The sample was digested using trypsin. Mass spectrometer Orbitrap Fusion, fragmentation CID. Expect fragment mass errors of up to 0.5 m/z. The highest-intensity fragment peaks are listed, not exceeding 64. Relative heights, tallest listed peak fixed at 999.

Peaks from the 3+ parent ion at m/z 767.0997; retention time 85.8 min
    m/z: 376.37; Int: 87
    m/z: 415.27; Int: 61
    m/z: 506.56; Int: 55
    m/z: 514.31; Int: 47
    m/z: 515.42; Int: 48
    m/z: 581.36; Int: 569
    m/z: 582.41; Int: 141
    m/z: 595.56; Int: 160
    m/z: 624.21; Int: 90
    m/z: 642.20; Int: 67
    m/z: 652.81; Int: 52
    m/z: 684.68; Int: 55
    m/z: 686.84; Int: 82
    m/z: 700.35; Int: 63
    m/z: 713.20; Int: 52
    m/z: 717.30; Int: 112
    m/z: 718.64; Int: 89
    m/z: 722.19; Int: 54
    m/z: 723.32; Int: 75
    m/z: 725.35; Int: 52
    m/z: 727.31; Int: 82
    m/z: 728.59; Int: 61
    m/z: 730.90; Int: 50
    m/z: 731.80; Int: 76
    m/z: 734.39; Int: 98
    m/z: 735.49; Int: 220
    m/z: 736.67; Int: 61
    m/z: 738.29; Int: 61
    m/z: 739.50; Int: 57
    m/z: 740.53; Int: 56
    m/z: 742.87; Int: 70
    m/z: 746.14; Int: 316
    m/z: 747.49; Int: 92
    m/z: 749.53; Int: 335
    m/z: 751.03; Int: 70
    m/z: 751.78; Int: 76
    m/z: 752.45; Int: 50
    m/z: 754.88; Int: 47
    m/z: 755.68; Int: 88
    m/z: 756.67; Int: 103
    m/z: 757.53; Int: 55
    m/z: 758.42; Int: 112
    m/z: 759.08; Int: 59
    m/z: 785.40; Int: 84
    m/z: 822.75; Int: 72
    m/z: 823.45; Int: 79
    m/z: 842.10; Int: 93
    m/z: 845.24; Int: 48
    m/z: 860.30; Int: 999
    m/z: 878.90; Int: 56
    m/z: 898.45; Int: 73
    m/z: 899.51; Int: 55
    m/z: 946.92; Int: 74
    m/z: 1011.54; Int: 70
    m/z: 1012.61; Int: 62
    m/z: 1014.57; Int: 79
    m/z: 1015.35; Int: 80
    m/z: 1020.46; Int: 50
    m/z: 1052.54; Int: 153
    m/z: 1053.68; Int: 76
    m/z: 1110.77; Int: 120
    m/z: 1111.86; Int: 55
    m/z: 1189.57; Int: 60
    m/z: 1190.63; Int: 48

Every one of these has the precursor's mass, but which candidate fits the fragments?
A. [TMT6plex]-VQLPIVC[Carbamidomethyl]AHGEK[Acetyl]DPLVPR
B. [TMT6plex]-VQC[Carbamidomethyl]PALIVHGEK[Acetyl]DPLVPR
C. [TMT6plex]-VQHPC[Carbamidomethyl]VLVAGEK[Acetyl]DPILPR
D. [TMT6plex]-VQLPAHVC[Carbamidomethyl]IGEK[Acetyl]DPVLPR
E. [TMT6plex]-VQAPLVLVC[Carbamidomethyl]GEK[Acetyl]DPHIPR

Candidate B: [TMT6plex]-VQC[Carbamidomethyl]PALIVHGEK[Acetyl]DPLVPR.

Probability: 99%
Ion assignments: 581.36 y5; 582.41 y5 isotope; 595.56 y10^2+; 624.21 b9^2+; 652.81 b10^2+; 717.30 b11^2+; 758.42 y13^2+; 785.40 b5; 842.10 y15^2+; 860.30 b13^2+; 898.45 b6; 1011.54 b7; 1014.57 b16^2+; 1052.54 y9; 1053.68 y9 isotope; 1110.77 b8; 1111.86 b8 isotope; 1189.57 y10; 1190.63 y10 isotope